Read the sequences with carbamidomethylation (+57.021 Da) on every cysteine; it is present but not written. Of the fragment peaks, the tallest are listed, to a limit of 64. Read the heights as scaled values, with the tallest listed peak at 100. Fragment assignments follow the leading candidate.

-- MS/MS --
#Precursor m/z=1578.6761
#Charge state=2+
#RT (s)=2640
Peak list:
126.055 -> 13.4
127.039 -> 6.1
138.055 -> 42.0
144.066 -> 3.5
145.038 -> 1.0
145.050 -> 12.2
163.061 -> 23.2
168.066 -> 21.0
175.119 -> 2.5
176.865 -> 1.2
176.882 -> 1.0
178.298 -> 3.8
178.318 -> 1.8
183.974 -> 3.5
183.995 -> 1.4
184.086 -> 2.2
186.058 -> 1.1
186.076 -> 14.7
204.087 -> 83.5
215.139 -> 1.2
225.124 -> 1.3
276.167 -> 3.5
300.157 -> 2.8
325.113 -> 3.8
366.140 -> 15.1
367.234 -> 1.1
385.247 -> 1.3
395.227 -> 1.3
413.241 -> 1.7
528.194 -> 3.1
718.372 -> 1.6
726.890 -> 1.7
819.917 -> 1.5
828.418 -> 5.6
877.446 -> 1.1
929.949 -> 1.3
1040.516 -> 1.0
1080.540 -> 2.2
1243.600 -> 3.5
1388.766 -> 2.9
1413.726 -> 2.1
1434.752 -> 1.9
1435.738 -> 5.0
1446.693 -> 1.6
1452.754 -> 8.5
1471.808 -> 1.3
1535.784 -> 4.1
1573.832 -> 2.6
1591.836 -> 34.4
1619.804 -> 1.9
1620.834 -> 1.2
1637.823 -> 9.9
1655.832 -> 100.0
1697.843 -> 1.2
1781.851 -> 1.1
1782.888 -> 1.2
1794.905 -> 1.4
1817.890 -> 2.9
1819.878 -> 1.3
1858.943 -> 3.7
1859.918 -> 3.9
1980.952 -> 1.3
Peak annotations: 175.119 y1 +R; 276.167 y2 +T; 877.446 y7; 1040.516 y8 +Y; 300.157 b3 +ELG; 413.241 b4 +L; 225.124 b2-H2O; 395.227 b4-H2O; 215.139 a2; 385.247 a4; 138.055 HexNAc fragment; 144.066 HexNAc fragment; 168.066 HexNAc-2H2O; 186.076 HexNAc-H2O; 204.087 HexNAc; 366.140 HexHexNAc; 528.194 Hex2HexNAc; 726.890 Y0++; 828.418 Y1++; 929.949 Y2++; 1452.754 Y0; 1655.832 Y1; 1858.943 Y2
Proposed peptide: ELGLYNLM(+15.99)N(+1702.58)ITR picked at isotope +1 [highly likely]
Modified residues: oxidation on M8 and an N-glycan of composition HexNAc2Hex8 on N9
Theoretical neutral mass: 3154.3256 Da
Intensity explained: 66%
Backbone bonds with an ion: 5 of 11
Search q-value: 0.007
Source protein: Insulin receptor (INSR, P06213)
Residues: 130-141
Taxon: Homo sapiens
Measured neutral mass: 3155.338 Da (M+1 peak)
Order taken from the database: E1-G3, N6-I10

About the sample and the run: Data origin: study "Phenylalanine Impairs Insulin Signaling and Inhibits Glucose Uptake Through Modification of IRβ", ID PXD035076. The sample was taken from Homo sapiens. The sample: strain: HepG2; material: cells; genotype: ectopic expression of FLAG-tagged insulin receptor; extract: anti-FLAG immunoprecipitation of insulin receptor, on-bead trypsin digest. Proteins were cut into peptides with trypsin. Measured on Orbitrap Fusion Lumos (HCD).